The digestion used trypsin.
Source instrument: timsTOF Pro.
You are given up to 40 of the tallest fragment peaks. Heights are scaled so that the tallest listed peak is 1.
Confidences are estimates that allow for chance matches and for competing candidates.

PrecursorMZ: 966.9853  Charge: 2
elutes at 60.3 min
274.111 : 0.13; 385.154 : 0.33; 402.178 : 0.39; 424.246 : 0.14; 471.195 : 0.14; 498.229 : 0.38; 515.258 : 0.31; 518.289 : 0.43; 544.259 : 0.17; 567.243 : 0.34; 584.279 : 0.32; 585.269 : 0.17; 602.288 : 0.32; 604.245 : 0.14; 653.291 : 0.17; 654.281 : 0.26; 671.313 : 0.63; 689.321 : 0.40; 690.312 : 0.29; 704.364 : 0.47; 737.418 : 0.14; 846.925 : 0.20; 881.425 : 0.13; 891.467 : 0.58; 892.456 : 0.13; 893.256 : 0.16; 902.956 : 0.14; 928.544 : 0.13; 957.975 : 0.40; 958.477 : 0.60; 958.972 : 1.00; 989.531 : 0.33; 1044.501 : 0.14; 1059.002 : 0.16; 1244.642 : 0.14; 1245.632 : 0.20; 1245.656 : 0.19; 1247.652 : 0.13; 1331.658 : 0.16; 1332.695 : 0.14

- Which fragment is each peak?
  518.289 y(4)
704.364 y(5) +W
989.531 y(8) +VSV
1244.642 y(11) +PSA
902.956 y(16) 2+
402.178 b(3) +QLC(cam)
515.258 b(4) +L
602.288 b(5) +S
689.321 b(6) +S
385.154 b(3)-NH3
498.229 b(4)-NH3
584.279 b(5)-H2O
585.269 b(5)-NH3
671.313 b(6)-H2O
957.975 prec-H2O 2+
958.477 prec-NH3 2+
958.972 prec-NH3 2+ isotope
1245.656 y(11) isotope

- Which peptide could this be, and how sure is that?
  QLC(cam)LSSPSAVSVWTIER
Est. probability: 99%

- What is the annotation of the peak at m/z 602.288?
  m/z 602.288: b(5), the first 5 residues (QLCLS), charge 1+.